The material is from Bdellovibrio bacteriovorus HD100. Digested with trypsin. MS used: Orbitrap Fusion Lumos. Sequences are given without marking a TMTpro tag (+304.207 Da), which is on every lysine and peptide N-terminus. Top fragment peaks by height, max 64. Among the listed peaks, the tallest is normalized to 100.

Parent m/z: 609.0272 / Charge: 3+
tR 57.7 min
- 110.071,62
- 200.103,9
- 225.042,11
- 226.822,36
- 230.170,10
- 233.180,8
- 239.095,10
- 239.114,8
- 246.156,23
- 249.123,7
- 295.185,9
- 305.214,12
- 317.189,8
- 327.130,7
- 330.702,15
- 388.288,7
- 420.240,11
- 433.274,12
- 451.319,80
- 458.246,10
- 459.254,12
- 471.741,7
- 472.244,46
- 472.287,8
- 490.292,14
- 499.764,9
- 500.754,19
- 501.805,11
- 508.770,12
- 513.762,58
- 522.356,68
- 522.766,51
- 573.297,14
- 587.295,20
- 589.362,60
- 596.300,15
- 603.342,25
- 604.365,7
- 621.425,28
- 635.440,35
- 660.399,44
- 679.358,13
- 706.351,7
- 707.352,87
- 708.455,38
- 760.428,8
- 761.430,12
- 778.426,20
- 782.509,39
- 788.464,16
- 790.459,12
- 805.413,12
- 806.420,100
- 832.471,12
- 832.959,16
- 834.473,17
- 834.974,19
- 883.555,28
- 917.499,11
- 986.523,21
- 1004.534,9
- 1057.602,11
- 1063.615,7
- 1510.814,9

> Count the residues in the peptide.
The peptide has 12 residues.

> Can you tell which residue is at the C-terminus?
Lysine (K).

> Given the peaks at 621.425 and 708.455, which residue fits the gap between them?
The two peaks differ by 87.030; this matches serine (S), residue mass 87.032.

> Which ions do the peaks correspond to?
y(1) 451.319
b(3) 589.362
b(4) 660.399
y(4) 708.455
y(3) 621.425
b(7)-H2O 986.523
b(5) 788.464
b(2) 490.292
whole tag 305.214
b(1) 433.274
b(6) 917.499
b(7) 1004.534
b(2)-H2O 472.287

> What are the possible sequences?
QGVAQESISGIK 99%

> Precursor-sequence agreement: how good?
Theoretical m/z = 609.0273, thus error = -0.2 ppm.

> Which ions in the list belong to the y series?
y1, y3 and y4.